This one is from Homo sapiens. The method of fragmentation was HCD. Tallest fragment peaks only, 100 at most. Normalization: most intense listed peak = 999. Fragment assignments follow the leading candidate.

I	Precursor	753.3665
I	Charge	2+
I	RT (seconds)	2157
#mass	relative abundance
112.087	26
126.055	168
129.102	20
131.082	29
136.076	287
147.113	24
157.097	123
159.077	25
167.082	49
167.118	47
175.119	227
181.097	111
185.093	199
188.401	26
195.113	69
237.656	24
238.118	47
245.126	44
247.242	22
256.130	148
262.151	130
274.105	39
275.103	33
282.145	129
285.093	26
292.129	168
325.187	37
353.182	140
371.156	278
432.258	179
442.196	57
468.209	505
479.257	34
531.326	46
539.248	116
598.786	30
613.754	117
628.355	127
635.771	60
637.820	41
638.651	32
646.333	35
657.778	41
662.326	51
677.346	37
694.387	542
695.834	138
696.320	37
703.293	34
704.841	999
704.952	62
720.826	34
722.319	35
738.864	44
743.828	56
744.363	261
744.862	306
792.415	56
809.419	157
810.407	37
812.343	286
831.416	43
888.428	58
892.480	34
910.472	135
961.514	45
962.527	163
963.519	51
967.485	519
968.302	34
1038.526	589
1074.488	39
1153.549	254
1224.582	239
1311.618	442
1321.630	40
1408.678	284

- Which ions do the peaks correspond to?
  704.841	y14²⁺
1038.526	y10
694.387	y6
967.485	y9
468.209	b5
1311.618	y13
744.862	precursor-H2O²⁺ iso1
136.076	immonium Y
812.343	b9
1408.678	y14
371.156	int PSAD
744.363	precursor-H2O²⁺
1153.549	y11
1224.582	y12
175.119	y1
185.093	int PS
432.258	y4
809.419	y7
256.130	int PSA
353.182	b4
695.834	y14-H2O²⁺
910.472	y8
262.151	y2
282.145	b3
157.097	int VG
539.248	b6
195.113	b2
442.196	int PSADA
167.082	int PS-H2O
167.118	a2
238.118	int PSA-H2O
531.326	y5
245.126	y2-NH3
274.105	int SAD
325.187	a4
696.320	y14-NH3²⁺
131.082	int SA-CO
112.087	immonium R-NH3
159.077	int SA
129.102	int VG-CO

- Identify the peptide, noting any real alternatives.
    PPSADAGTDYVGISR (99%)

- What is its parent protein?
  FRAS1-related extracellular matrix protein 2 (FREM2, Q5SZK8), residues 2052 to 2066.

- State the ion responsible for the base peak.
  The ion y14²⁺ gives the peak at m/z 704.841; it corresponds to the last 14 residues (PSADAGTDYVGISR), charge 2+.